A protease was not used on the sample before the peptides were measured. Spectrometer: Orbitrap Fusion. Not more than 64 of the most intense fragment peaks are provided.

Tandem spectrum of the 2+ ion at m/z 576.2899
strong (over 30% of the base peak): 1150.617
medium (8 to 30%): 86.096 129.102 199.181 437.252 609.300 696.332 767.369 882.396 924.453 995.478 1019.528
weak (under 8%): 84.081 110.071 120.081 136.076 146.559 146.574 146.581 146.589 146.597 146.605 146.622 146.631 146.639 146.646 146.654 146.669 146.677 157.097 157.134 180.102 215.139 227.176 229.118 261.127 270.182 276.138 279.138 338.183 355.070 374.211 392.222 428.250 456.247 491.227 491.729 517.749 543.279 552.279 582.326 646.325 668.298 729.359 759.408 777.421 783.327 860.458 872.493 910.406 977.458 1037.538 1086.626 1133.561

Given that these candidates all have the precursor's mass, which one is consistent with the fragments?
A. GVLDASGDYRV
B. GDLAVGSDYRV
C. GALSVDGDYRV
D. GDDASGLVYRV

GVLDASGDYRV, candidate A. Matched b and y fragment ions: 12 for A, 5 for B, 6 for C and 2 for D.

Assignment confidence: near certain, 99%
Peak annotations:
ion	m/z
immonium L/I	86.096
a2+	129.102
immonium Y	136.076
b2+	157.097
b3+	270.182
a5+	428.250
y3+	437.252
b5+	456.247
b10++	517.749
b6+	543.279
y4+	552.279
y5+	609.300
y6+	696.332
y7+	767.369
y8+	882.396
y9+	995.478